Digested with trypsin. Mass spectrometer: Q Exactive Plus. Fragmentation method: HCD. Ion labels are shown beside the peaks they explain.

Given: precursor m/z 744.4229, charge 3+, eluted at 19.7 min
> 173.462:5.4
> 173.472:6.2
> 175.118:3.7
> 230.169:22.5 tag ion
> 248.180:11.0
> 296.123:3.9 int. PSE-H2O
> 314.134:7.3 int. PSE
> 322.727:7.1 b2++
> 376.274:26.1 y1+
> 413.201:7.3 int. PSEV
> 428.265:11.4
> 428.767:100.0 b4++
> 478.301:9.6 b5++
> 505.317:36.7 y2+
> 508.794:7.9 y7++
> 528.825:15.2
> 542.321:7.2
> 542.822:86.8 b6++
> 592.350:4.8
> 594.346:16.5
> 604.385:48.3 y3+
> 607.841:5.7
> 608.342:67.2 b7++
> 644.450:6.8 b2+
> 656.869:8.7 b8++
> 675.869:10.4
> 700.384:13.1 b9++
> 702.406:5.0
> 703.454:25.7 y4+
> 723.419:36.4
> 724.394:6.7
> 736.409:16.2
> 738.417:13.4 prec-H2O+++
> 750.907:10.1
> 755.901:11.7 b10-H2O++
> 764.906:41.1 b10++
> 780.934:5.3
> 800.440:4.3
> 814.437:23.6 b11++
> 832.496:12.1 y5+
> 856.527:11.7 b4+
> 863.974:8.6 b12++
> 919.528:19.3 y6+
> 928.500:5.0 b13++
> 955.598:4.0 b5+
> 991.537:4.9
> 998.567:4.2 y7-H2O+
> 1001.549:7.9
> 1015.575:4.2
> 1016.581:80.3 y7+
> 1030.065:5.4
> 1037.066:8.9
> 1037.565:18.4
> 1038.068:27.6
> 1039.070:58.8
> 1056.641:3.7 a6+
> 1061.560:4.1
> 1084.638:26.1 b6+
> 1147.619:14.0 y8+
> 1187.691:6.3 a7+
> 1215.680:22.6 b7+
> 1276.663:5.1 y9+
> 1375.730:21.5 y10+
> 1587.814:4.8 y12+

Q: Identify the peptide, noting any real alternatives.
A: [TMT6plex]-GK[TMT6plex]PDVEMPSEVVEK[TMT6plex] (0.99)